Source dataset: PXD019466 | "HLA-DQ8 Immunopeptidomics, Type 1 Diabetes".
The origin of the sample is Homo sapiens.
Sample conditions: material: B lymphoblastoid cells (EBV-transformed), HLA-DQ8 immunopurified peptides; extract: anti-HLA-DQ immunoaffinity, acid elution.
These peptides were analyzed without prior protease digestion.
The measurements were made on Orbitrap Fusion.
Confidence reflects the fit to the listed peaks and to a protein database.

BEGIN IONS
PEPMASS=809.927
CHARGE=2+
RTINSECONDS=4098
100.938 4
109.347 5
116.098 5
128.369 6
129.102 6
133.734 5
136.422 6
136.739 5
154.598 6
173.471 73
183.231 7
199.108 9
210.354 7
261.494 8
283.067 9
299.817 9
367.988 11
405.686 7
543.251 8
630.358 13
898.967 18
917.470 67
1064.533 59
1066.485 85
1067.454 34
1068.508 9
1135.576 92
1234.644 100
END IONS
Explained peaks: 630.36 is y6 | 917.47 is y9 +TAD | 1064.53 is y10 +F | 1135.58 is y11 +A | 1234.64 is y12 +V | 199.11 is b2 +TP
Suggested sequence: TPSVVAFTADGERLVG [probable, 90%]
Chemical formula: C71H115N19O24 | Bond coverage: 6 of 15 | Species: Homo sapiens | Observed mass: 1617.839 Da | Order taken from the database: T1-P2, S3-V4, T8-D10, G11-G16